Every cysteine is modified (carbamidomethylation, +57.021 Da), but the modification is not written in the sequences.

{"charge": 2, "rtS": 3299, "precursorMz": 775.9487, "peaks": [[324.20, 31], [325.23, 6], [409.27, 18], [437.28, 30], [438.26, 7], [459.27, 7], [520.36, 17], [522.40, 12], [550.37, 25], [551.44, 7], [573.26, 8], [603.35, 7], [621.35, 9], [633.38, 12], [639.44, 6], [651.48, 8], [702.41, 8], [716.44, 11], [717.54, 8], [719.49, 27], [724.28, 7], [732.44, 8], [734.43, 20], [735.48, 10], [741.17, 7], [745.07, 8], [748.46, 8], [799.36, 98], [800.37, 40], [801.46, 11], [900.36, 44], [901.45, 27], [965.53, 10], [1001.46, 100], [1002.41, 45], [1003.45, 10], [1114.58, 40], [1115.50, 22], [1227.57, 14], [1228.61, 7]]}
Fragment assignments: 324.20 = b3 | 409.27 = a4 | 437.28 = b4 | 438.26 = b4 isotope | 459.27 = y4 | 522.40 = a5 | 550.37 = b5 | 551.44 = b5 isotope | 573.26 = y5 | 633.38 = b6-H2O | 651.48 = b6 | 702.41 = y6 | 719.49 = y13++ | 734.43 = b7-H2O | 735.48 = b7-H2O isotope | 799.36 = y7 | 800.37 = y7 isotope | 900.36 = y8 | 901.45 = y8 isotope | 1001.46 = y9 | 1002.41 = y9 isotope | 1114.58 = y10 | 1115.50 = y10 isotope | 1227.57 = y11 | 1228.61 = y11 isotope
Best match: IPLLITTPENGVQR (very high, 99%)
Error: +0.0 ppm
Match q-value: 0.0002
Protein: Aminopeptidase (TCDM_08696, V5D7P4)
Species: Trypanosoma cruzi
Measured neutral mass: 1549.883 Da

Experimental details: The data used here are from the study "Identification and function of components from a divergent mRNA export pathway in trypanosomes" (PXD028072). The analysed material came from Trypanosoma cruzi Dm28c. Conditions of this sample: strain: Dm28c; genotype: wild type. The proteins were cleaved with trypsin. Which instrument? LTQ Orbitrap XL ETD. Low-resolution MS/MS; allow 0.5 m/z on fragment masses.